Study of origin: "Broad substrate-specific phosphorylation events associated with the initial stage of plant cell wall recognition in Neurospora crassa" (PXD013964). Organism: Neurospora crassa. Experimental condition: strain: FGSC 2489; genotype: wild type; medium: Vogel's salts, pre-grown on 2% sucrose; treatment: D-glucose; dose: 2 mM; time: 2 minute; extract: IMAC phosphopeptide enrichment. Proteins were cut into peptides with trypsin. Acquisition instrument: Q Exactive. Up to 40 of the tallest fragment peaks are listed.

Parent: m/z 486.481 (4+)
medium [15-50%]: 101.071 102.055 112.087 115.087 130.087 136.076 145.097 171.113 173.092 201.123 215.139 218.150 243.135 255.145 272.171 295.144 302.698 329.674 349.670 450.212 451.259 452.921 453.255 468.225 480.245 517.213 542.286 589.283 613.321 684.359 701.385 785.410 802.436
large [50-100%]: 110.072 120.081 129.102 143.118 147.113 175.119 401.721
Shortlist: {"SRDNRS(ph)PASLAEVDFAK": "60%", "S(ph)RDNRSPASLAEVDFAK": "25%", "something unlisted": "15%"}
The fragments leave the site open.
Source protein: UBA/TS-N domain-containing protein (NCU03622, Q1K7R1) | Location: 467-483 | Organism: Neurospora crassa | Precursor neutral mass: 1941.895 Da
Interpreted peaks for the leading candidate:
- 129.102: y1-H2O
- 120.081: Imm-F
- 147.113: y1
- 130.087: y1-NH3
- 517.213: b9-H2O(2+)
- 102.055: Imm-E
- 201.123: y2-NH3
- 112.087: Imm-R-NH3
- 480.245: y4
- 218.150: y2
- 349.670: b6-H3PO4(2+)